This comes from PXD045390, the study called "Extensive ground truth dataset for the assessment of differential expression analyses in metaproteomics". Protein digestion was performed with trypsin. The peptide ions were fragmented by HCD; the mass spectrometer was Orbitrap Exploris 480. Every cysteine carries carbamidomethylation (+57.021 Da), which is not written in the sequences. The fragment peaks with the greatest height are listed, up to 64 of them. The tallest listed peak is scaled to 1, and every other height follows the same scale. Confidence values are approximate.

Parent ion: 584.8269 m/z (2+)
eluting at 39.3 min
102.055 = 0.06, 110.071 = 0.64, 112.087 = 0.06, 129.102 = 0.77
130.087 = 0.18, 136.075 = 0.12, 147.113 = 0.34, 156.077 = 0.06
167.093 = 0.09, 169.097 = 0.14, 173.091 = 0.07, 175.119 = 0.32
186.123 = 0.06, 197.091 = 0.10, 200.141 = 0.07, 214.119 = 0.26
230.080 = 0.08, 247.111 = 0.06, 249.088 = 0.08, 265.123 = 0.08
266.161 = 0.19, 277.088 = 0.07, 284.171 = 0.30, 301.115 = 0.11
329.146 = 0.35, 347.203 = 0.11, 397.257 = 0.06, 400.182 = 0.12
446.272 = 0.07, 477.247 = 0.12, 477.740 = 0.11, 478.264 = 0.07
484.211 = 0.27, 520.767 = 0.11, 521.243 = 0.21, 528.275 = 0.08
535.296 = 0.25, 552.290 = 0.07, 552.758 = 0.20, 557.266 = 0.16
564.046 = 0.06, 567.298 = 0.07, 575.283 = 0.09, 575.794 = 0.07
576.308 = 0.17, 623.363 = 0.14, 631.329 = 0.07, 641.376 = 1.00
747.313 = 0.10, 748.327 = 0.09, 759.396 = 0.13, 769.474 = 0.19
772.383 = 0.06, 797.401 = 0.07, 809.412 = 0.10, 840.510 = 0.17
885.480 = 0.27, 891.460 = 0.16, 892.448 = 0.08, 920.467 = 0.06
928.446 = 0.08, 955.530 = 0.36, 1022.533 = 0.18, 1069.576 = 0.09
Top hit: VNDAKPFIHK
Probability: 0.99
Modified residues: none | Calculated mass: 1167.6400 Da | Precursor mass error: -0.7 ppm | Explained intensity: 61% | Bonds covered: 8 of 9 | Peptide ends: one end was not made by the enzyme | Order taken from the database: P6-F7
Assigned peaks: 147.113 [y1+] | 284.171 [y2+] | 397.257 [y3+] | 641.376 [y5+] | 769.474 [y6+] | 840.510 [y7+] | 955.530 [y8+] | 478.264 [y8++] | 1069.576 [y9+] | 535.296 [y9++] | 214.119 [b2+] | 329.146 [b3+] | 400.182 [b4+] | 528.275 [b5+] | 885.480 [b8+] | 1022.533 [b9+] | 129.102 [y1-H2O+] | 130.087 [y1-NH3+] | 266.161 [y2-H2O+] | 197.091 [b2-NH3+] | 186.123 [a2+] | 576.308 [p-NH3++] | 200.141 [internal-AK] | 301.115 [internal-NDA] | 110.071 [immonium H]